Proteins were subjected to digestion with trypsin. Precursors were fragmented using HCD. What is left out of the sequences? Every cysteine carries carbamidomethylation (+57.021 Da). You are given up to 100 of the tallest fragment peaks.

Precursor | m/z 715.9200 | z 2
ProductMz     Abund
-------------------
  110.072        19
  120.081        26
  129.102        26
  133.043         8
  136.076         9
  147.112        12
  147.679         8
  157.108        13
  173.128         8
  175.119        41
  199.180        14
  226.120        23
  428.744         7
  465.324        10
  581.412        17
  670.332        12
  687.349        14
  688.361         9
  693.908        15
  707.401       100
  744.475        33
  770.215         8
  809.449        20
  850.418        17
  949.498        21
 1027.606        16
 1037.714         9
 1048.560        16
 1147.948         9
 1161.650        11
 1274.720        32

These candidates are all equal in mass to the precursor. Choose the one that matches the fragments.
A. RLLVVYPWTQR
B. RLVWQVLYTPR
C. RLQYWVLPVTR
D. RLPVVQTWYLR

Option A. How many b and y ions match? 10 for A, 3 for B, 3 for C and 3 for D.

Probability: 0.99
Explained peaks: {"175.119": "y1", "687.349": "y5", "850.418": "y6", "949.498": "y7", "1048.560": "y8", "1161.650": "y9", "1274.720": "y10", "581.412": "b5", "744.475": "b6", "1027.606": "b8", "157.108": "y1-H2O", "670.332": "y5-NH3", "465.324": "b4-NH3", "707.401": "precursor-NH3²⁺", "136.076": "Imm-Y"}